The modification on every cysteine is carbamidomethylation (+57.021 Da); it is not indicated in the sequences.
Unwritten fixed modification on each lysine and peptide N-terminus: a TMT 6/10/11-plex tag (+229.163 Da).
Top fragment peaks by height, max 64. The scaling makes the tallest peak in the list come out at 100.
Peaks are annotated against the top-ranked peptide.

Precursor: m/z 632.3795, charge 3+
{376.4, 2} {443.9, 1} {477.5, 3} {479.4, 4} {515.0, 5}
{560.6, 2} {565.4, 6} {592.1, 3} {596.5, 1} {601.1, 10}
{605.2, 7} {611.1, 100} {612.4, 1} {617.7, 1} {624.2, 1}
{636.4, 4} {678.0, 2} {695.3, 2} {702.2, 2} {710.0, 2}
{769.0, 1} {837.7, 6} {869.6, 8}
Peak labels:
  477.5 y2
  479.4 b5++
  515.0 b6++
  565.4 b7++
  592.1 b8-H2O++
  601.1 b8++
  636.4 b9++
  710.0 b10++
  869.6 b4-NH3
Peptide call: EVKAAATAAM[Oxidation]TK
Confidence: firm, 99%
Modifications: oxidation on M10
Calculated mass: 1894.1166 Da
Explained intensity: 25%
Bond coverage: 6 of 11
Taxon: Saccharomyces cerevisiae
Neutral mass: 1894.117 Da
Stretches of unproven order: E1-A5, T11-K12

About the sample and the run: The sample material stems from Saccharomyces cerevisiae. Sample conditions: run type: fraction series; method: TMT 2-plex, multinotch SPS-MS3, Orbitrap Fusion; fraction: fraction 6. Fragment tolerance: 0.5 m/z.